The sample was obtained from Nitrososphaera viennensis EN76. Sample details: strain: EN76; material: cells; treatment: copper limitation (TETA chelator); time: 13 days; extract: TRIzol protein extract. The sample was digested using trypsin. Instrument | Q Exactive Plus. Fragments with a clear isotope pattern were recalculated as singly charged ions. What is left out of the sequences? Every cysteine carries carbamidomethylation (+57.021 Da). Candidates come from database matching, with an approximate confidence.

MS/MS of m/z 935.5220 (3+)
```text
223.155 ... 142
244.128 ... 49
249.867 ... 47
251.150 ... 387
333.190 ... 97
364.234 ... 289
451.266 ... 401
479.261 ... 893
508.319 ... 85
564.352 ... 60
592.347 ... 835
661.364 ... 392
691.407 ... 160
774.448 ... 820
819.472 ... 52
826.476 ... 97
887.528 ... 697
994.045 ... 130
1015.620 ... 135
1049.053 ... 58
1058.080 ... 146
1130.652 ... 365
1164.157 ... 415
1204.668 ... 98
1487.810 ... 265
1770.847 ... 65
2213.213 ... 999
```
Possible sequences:
1. LDLHIVQSINALDELDKIINTIGTR, 99%
Modified residues: none; Calculated mass: 2803.5444 Da; Matched intensity: 89%; Bond coverage: 12 of 24; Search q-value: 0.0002; Protein: Putative pre-mRNA processing ribonucleoprotein, snoRNA-binding domain (NVIE_017460, A0A060HHE1); Protein positions: 137-161; Taxon: Nitrososphaera viennensis; Measured neutral mass: 2803.544 Da; Residues the ladder does not order: L1-H4, S8-A11, D13-L15, N20-I22, G23-R25
Assigned peaks: 2213.213 = y20, 479.261 = b4, 592.347 = b5, 774.448 = y7, 887.528 = y8, 451.266 = a4, 661.364 = y6, 251.150 = internal LH, 1130.652 = y10, 364.234 = internal LHI, 1487.810 = y13, 691.407 = b6, 223.155 = internal LH-28, 1015.620 = y9, 1204.668 = b11, 333.190 = y3, 508.319 = y9^2, 564.352 = a5, 1049.053 = y19-17^2, 819.472 = b7, 244.128 = internal DK